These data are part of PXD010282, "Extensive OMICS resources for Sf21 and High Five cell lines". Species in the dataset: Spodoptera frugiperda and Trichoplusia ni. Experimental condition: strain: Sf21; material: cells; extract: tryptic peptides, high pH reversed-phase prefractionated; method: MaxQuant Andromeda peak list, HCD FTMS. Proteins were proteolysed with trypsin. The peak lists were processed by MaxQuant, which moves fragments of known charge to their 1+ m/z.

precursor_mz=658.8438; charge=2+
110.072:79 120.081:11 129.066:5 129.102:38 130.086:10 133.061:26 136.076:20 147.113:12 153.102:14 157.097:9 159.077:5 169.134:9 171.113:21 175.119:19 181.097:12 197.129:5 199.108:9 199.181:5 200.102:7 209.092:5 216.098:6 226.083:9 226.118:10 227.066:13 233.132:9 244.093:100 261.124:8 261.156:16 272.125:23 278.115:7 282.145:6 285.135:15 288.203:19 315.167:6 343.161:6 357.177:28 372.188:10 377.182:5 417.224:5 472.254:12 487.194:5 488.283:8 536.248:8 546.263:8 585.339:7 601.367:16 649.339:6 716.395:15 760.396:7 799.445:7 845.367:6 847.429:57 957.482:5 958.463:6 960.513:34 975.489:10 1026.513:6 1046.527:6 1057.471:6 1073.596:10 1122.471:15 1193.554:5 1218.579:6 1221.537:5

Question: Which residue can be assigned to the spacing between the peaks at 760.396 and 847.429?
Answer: The match is serine (S): gap 87.033, residue mass 87.032.

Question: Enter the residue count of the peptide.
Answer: 11 amino acid residues.

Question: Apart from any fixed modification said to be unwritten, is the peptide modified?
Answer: Modifications to report: none.

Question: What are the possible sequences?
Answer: DQIISTLEQNR
How sure: confident

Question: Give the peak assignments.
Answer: y(1) +R = 175.119, y(3) +QN = 417.224, y(4) +E = 546.263, y(6) +TL = 760.396, y(7) +S = 847.429, y(8) +I = 960.513, y(9) +I = 1073.596, b(2) +DQ = 244.093, b(3) +I = 357.177, y(6)-NH3++ = 372.188, b(2)-H2O = 226.083, b(2)-NH3 = 227.066, a(2) = 216.098

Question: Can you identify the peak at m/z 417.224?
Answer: The signal at m/z 417.224 corresponds to y(3), namely the last 3 residues (QNR), charge 1+.

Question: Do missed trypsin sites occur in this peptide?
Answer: Missed sites: 0.